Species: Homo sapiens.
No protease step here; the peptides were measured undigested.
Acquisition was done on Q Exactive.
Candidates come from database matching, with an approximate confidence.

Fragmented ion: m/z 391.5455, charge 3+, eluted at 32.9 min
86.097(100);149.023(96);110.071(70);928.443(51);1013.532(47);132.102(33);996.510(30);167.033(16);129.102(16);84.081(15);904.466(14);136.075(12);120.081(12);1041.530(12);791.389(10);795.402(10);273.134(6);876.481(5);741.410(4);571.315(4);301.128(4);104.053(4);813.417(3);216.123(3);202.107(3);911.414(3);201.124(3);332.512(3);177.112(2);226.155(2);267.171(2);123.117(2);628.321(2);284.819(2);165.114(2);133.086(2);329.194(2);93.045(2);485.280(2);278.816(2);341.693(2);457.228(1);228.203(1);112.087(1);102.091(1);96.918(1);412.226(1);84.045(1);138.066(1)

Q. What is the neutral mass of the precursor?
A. Result 1171.615 Da; calc: (m/z − 1.00728) × 3.

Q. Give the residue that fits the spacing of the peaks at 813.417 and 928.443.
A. Observed 115.026, residue mass 115.027, matched to aspartate (D).

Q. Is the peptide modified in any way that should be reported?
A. Modifications to report: none.

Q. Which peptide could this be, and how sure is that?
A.
- HYRPKMDLL [99%]

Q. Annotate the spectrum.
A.
132.102 y(1)+
301.128 b(2)+
457.228 b(3)+
341.693 b(5)++
813.417 b(6)+
928.443 b(7)+
1041.530 b(8)+
795.402 b(6)-H2O+
911.414 b(7)-NH3+
273.134 a(2)+
1013.532 a(8)+
226.155 internal PK
84.081 K-NH3 immonium
86.097 L/I immonium
104.053 M immonium
110.071 H immonium
112.087 R-NH3 immonium
136.075 Y immonium